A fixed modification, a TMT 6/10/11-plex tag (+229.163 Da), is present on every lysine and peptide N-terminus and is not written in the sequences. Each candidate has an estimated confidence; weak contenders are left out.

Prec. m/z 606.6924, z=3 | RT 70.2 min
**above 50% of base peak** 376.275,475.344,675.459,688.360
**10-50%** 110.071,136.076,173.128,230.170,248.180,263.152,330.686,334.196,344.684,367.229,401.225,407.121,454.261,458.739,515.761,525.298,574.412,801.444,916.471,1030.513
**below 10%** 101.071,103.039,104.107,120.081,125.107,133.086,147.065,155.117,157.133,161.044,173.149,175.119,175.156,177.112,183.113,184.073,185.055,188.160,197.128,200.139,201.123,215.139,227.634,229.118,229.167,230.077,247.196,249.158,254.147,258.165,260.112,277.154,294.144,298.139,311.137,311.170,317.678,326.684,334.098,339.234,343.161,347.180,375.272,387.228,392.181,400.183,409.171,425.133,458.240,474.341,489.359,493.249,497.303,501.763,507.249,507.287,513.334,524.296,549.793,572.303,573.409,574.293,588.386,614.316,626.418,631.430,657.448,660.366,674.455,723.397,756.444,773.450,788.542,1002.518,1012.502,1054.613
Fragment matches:
376.275 → y1 +K
475.344 → y2 +V
574.412 → y3 +V
675.459 → y4 +T
788.542 → y5 +I
367.229 → b1 +H
454.261 → b2 +S
227.634 → b2++
525.298 → b3 +A
263.152 → b3++
688.360 → b4 +Y
344.684 → b4++
801.444 → b5 +L
401.225 → b5++
916.471 → b6 +D
458.739 → b6++
1030.513 → b7 +N
515.761 → b7++
572.303 → b8++ +I
657.448 → y4-H2O
507.287 → b3-H2O
254.147 → b3-H2O++
1012.502 → b7-H2O
507.249 → b7-NH3++
614.316 → b9-NH3++
339.234 → a1
497.303 → a3
660.366 → a4
773.450 → a5
1002.518 → a7
173.128 → int TV-CO
183.113 → int TV-H2O
197.128 → int IT-H2O
201.123 → int TV
215.139 → int IT
229.118 → int LD
230.077 → int DN
249.158 → int YL-CO
277.154 → int YL
343.161 → int LDN
392.181 → int YLD
110.071 → H immonium
136.076 → Y immonium
230.170 → cleaved tag
Candidate: HSAYLDNITVVK (0.99)
Chemical formula: C77[13C]8H138N18[15N]2O23
Calculated mass: 1817.0453 Da
Precursor error: +5.5 ppm
Matched intensity: 78%
Backbone bonds with an ion: 11 of 11
Protein: PHAX domain-containing protein, putative (PF3D7_1021900, Q8IJI4)
Organism: Plasmodium falciparum
Termini: one end was not made by the enzyme
Residues whose order the peaks leave open: none

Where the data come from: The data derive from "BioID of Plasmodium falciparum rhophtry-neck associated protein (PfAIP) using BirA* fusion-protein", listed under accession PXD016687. Sample source (organism): Plasmodium falciparum. Digestion: trypsin.